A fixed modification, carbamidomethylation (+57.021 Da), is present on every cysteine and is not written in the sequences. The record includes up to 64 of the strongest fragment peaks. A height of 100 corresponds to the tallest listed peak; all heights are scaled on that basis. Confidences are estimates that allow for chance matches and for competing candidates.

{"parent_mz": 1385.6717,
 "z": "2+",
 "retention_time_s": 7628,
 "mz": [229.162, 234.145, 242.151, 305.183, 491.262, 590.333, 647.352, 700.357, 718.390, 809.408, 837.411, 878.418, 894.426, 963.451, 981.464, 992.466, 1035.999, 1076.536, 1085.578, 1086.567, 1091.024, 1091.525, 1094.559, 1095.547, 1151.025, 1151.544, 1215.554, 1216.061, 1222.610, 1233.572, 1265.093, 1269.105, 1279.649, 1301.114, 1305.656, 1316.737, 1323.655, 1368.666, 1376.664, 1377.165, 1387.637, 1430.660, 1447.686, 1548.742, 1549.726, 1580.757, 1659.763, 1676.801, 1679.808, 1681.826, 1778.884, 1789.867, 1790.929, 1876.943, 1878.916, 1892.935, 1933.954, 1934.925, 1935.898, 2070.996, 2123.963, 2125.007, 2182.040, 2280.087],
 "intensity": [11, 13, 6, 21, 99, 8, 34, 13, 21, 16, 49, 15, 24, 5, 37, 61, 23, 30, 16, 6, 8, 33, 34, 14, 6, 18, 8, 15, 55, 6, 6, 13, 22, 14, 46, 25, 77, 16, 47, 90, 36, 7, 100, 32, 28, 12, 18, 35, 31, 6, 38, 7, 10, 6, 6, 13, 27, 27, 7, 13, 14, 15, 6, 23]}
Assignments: y2 +SK 234.145, y3 +A 305.183, y4 +W 491.262, y5 +V 590.333, y6 +G 647.352, y7 +A 718.390, y8 +C 878.418, y9 +N 992.466, y10 +V 1091.525, y13 +PCV 1447.686, y14 +T 1548.742, y15 +Q 1676.801, y16 +I 1789.867, y18 +GS 1933.954, y19 +H 2070.996, y19++ 1035.999, y21++ +TE 1151.025, y22++ +E 1215.554, y23++ +V 1265.093, b3 +VAA 242.151, b7 700.357, b8 +H 837.411, b9 +G 894.426, b10 +S 981.464, b11 +I 1094.559, b12 +Q 1222.610, b13 +T 1323.655, b15 +PC 1580.757, b16 +V 1679.808, b17 +V 1778.884, b18 +N 1892.935, b20 +CA 2123.963, b21++ +G 1091.024, b22 +V 2280.087, b23++ +W 1233.572, b24++ +A 1269.105, y13-NH3 1430.660, y15-NH3 1659.763, y20-H2O 2182.040, b10-H2O 963.451, b11-H2O 1076.536, b13-H2O 1305.656, p-H2O++ 1376.664, p-NH3++ 1377.165, y22++ 13C 1216.061
Potential peptides:
- VAAVETEHGSIQTPCVVNCAGVWASK (99%)
Molecular formula: C118H188N34O39S2
Intensity explained: 81%
Protein's organism: Mus musculus

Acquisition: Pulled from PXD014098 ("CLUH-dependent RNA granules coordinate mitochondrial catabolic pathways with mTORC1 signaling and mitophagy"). Species: Mus musculus. Conditions of this sample: material: primary hepatocytes; genotype: liver-specific Cluh knockout. The peptides come from proteins digested with trypsin. How were the spectra acquired? On Q Exactive, using HCD.